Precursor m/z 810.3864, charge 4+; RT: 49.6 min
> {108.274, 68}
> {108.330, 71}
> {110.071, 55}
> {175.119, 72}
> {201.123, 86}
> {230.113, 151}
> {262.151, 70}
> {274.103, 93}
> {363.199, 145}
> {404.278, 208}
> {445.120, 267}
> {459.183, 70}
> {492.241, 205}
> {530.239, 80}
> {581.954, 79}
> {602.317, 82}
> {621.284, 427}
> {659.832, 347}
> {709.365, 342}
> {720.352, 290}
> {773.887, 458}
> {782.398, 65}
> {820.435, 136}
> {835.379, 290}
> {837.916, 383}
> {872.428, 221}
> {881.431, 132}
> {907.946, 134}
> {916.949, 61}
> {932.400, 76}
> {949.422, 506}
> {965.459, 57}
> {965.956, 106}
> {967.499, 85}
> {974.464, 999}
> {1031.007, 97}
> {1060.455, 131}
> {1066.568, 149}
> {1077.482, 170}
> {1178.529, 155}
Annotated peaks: 974.464: b15(2+), 949.422: y8, 773.887: b11(2+), 621.284: y5, 837.916: b12(2+), 659.832: b9(2+), 709.365: b10(2+), 720.352: y6, 835.379: y7, 872.428: b13-H2O(2+), 404.278: b1, 492.241: y4, 1077.482: y9, 1178.529: y10, 230.113: int(TQ), 1066.568: b7, 363.199: y3, 820.435: b5, 907.946: b14-H2O(2+), 881.431: b13(2+), 1060.455: y9-NH3, 965.956: b15-NH3(2+), 1031.007: b16(2+), 274.103: int(SAD), 967.499: b6, 602.317: b8(2+), 530.239: y9-H2O(2+), 932.400: y8-NH3, 175.119: y1, 459.183: int(TQND), 262.151: y2, 916.949: b14(2+), 965.459: b15-H2O(2+), 110.071: imm H
Best hit: [iTRAQ8plex]-VTAEDFVHDVEQSADITQNDVEETSR (0.99)
Elemental formula: C128[13C]7H212N37[15N]O54 | Monoisotopic mass: 3237.5216 Da | Precursor mass error: -1.6 ppm | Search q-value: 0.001 | Observed mass: 3237.516 Da | Stretches of unproven order: T2-D5

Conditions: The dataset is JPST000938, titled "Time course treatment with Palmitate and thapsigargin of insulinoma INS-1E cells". Sample from Rattus rattus. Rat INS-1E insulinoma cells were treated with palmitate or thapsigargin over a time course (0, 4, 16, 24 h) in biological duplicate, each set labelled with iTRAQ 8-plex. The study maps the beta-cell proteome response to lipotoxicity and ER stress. Experimental condition: material: INS-1E insulinoma cells; strain: INS-1E. The proteins underwent trypsin digestion. Instrument: LTQ Orbitrap Velos; fragmentation: HCD.